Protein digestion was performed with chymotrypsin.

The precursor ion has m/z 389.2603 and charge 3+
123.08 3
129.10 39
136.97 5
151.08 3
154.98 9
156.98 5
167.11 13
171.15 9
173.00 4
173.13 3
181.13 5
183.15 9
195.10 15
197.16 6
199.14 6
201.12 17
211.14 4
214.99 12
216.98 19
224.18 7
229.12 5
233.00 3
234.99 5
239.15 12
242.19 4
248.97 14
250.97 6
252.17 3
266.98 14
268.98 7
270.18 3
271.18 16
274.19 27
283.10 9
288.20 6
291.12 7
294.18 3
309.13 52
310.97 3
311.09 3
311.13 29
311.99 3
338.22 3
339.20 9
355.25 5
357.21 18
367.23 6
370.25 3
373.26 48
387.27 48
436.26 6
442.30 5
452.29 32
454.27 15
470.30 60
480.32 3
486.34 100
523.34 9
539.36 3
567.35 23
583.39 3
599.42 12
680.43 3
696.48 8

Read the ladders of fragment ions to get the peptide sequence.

The neutral mass calculated from the precursor m/z 389.2603 and charge 3+ is 1164.759 Da.

The y ladder begins at 19.018 (water plus a proton) and is read from the C-terminus:
y2 288.20: +269.18 = a gap that may be L/I + R (this step gives no order)
y3 387.27: +99.07 = V
y4 486.34: +99.07 = V
y5 599.42: +113.08 = L/I
y6 696.48: +97.06 = P
Gap between the last y ion and the whole peptide (MH+): 469.29 = an unassigned stretch

b series, read from the N-terminus, starting from a proton (1.007):
b2 229.12: +228.11 = a gap that may be D + L/I, or E + V, or M + P (this step gives no order)
b3 357.21: +128.09 = K
b4 470.30: +113.09 = L/I
b5 567.35: +97.05 = P
b6 680.43: +113.08 = L/I

The steps fix [228.11]KLPLVV[269.18], where a mass stands for residues that they leave open. L = Leu or Ile.

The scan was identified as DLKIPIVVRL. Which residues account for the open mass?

228.11 Da is DL, whose residues add up to 228.111.
269.18 Da is RL, whose residues add up to 269.185.
The peptide's calculated mass is 1164.759 Da.

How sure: confident
Marked peaks: {"y4": 486.34, "b4": 470.30, "y3": 387.27, "b4-H2O": 452.29, "b5": 567.35, "b3": 357.21, "a2": 201.12, "y2-NH3": 271.18, "y5": 599.42, "b3-H2O": 339.20, "internal-VV-CO": 171.15, "internal-IP-CO": 183.15, "y6": 696.48, "y2": 288.20, "internal-VV": 199.14, "internal-VVR": 355.25, "a4": 442.30, "b2": 229.12, "internal-LK": 242.19, "internal-IP": 211.14, "y3-NH3": 370.25, "a5": 539.36, "b6": 680.43}